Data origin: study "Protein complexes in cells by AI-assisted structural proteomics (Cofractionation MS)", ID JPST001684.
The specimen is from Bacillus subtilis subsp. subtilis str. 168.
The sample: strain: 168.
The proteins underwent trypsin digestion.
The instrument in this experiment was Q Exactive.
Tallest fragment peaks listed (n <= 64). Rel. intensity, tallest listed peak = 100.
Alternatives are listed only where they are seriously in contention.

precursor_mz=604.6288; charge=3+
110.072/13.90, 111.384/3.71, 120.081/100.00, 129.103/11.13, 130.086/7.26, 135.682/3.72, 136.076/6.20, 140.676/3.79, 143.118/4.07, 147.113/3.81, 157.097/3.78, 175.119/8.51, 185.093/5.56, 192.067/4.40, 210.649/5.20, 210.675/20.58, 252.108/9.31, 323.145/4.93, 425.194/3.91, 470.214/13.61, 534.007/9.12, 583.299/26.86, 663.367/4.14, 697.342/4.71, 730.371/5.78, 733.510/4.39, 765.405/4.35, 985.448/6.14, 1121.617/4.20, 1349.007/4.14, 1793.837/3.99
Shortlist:
1. HNAFLFPSSNSTNTFK (confident, 99%)
Modifications: none
Formula: C82H118N22O25
Calculated mass: 1810.8638 Da
Mass error: +0.4 ppm
Explained intensity: 69%
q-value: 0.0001
Source protein: Type II restriction enzyme BsuMI component YdjA (ydjA, O34303)
Order taken from the database: H1-N2, S8-N10, S11-F15
Ions assigned:
F immonium	120.081
b5	583.299
H immonium	110.072
b4	470.214
y1-H2O	129.103
b2	252.108
y1-NH3	130.086
y9	985.448
b6	730.371
PS internal	185.093
b3	323.145
y6	697.342
y1	147.113
PS-CO internal	157.097